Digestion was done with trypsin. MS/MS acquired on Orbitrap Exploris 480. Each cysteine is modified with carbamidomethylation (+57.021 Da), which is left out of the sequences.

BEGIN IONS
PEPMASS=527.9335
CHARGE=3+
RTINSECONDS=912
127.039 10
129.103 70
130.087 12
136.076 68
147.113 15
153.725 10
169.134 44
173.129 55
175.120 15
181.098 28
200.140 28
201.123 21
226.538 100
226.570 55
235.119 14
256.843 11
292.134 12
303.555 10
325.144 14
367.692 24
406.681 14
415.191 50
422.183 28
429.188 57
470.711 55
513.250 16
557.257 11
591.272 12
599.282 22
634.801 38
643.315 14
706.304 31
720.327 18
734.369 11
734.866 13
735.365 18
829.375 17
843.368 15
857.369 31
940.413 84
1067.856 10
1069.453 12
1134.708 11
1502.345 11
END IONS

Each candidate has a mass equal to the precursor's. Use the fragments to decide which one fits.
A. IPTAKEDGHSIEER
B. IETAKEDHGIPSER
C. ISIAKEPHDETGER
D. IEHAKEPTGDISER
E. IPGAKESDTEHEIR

Option C.

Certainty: 99%
Peak labels:
173.129 → a2
175.120 → y1
181.098 → y3^2
201.123 → b2
422.183 → y7^2
470.711 → y8^2
591.272 → y5
599.282 → y10^2
634.801 → y11^2
706.304 → y6
734.866 → y13^2
735.365 → y13^2 M+1
843.368 → y7
940.413 → y8
1069.453 → y9